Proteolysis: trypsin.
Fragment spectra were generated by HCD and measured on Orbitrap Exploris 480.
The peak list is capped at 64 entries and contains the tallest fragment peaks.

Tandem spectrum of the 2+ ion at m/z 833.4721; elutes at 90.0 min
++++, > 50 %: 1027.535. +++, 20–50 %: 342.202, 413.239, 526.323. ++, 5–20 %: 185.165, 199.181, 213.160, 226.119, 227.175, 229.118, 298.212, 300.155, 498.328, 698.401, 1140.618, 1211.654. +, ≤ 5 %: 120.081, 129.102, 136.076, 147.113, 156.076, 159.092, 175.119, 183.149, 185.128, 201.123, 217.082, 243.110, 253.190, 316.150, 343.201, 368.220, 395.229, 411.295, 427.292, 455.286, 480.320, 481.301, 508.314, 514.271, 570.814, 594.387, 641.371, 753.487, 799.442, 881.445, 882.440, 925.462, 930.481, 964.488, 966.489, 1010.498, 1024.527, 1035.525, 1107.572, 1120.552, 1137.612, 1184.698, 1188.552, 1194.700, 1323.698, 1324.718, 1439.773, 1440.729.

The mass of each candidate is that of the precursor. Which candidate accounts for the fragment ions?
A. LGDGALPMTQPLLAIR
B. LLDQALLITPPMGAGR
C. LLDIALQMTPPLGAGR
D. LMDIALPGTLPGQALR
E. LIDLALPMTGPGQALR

Answer: E

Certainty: 99%
Peak labels: 175.119 (y1), 641.371 (y6), 698.401 (y7), 799.442 (y8), 930.481 (y9), 1027.535 (y10), 514.271 (y10^2), 1140.618 (y11), 570.814 (y11^2), 1211.654 (y12), 1439.773 (y14), 227.175 (b2), 342.202 (b3), 455.286 (b4), 526.323 (b5), 508.314 (b5-H2O), 199.181 (a2), 427.292 (a4), 498.328 (a5), 185.128 (int LA), 201.123 (int ID-CO), 229.118 (int ID), 298.212 (int LAL), 300.155 (int DLA), 413.239 (int IDLA)